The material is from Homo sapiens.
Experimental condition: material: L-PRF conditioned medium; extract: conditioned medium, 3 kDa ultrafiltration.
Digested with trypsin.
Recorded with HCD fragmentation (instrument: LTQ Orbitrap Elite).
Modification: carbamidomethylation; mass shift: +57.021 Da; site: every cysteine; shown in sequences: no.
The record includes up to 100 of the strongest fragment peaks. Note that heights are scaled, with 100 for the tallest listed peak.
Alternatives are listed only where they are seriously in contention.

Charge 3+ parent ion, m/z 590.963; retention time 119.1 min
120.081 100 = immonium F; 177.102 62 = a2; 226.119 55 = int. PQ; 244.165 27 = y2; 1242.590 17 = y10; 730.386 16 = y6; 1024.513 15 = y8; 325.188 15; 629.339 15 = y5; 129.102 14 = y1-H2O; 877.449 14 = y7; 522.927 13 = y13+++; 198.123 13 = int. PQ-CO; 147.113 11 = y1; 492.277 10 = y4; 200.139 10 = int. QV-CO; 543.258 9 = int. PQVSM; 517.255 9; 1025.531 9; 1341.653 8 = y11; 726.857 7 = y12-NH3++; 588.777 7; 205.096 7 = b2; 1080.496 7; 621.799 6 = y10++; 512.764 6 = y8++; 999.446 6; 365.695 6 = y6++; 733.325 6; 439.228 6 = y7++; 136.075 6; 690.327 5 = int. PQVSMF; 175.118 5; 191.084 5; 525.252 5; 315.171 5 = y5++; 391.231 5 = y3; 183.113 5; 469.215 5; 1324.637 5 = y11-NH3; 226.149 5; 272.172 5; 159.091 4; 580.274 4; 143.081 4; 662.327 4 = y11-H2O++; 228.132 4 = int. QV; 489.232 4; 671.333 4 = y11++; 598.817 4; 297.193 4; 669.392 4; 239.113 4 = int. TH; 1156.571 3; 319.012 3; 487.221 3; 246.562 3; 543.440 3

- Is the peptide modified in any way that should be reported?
  No reportable modification.

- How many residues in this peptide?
  Number of residues: 15.

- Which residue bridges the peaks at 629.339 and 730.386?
  Between the peaks lies a gap of 101.047, matching threonine (T), for which the residue mass is 101.048.

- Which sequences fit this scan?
  GFPQVSMFFTHTFPK, probability 0.99